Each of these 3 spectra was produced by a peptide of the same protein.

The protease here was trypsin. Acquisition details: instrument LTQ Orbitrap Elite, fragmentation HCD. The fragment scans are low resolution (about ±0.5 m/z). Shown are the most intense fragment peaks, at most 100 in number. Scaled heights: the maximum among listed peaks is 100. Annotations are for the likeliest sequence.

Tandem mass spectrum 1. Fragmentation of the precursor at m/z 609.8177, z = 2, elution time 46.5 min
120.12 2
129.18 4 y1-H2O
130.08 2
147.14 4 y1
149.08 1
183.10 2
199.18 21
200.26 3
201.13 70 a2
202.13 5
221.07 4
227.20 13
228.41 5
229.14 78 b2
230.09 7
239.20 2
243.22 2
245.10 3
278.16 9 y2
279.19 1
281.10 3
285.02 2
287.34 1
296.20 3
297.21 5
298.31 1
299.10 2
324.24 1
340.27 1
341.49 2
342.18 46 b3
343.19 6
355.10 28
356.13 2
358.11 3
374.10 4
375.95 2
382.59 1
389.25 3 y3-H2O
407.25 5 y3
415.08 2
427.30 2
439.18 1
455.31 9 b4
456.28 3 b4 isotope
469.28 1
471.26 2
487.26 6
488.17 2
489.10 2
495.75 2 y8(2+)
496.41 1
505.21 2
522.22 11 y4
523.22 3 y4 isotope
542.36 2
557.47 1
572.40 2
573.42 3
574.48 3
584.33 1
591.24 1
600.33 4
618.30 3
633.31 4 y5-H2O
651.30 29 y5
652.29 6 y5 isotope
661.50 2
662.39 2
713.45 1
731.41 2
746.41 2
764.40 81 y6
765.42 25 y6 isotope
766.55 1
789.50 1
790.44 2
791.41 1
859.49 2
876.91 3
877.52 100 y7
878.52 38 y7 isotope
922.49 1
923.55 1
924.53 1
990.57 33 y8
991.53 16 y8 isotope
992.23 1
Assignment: DLIILEDEMK (very strong)

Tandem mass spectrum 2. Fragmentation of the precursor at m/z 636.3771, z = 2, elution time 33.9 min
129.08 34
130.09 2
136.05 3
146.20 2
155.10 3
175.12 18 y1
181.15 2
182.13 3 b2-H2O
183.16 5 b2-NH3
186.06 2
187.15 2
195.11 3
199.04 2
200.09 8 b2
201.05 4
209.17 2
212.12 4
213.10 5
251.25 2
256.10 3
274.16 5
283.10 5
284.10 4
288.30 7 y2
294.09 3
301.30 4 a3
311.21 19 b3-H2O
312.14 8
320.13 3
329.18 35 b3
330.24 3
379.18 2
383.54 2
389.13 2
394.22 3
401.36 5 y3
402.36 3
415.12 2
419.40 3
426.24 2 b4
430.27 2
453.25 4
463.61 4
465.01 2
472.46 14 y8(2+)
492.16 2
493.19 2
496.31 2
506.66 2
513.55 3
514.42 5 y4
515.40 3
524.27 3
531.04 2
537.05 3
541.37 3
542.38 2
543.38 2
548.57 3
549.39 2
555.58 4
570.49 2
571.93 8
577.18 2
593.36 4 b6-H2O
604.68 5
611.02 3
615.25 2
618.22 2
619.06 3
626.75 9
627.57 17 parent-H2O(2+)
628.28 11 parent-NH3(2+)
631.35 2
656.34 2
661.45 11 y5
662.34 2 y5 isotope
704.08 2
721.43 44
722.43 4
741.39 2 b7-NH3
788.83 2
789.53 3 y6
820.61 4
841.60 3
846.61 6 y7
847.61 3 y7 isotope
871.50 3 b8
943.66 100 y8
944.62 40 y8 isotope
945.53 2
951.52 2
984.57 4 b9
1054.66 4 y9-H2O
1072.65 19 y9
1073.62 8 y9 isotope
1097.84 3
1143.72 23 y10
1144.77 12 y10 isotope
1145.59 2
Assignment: KAEPGQFIILR (very strong)

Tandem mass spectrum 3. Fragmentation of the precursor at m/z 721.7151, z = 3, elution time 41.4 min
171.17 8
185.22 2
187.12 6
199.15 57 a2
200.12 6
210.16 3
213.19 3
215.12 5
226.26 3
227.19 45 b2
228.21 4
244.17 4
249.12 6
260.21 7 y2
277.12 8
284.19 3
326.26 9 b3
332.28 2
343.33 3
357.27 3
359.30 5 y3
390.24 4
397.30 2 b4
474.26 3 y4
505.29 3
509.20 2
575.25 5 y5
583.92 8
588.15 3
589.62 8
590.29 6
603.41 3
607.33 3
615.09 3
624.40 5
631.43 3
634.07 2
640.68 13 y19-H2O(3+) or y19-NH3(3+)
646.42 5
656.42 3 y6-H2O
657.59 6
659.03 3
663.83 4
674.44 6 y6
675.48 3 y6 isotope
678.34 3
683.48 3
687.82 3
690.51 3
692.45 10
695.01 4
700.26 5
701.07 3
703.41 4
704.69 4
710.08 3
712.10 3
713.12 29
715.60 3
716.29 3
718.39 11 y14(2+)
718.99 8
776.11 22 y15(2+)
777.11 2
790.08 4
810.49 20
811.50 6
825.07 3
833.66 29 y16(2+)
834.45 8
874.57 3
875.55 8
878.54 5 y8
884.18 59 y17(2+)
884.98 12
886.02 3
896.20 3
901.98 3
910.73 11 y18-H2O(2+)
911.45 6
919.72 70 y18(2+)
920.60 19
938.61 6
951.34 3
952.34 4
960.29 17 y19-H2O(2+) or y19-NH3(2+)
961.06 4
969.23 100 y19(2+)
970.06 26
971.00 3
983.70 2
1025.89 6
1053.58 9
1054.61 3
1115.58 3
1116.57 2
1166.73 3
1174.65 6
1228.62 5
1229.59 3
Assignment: LIVATDDGSNGNKGFVTDVLK (very strong)

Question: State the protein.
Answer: Oxidoreductase FAD/NAD(P)-binding domain protein (Ccel_2546, B8I6A9, Ruminiclostridium cellulolyticum).

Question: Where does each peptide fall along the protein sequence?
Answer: KAEPGQFIILR (27-37), DLIILEDEMK (137-146), LIVATDDGSNGNKGFVTDVLK (152-172).

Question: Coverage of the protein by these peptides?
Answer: 42 of 281 residues (15%).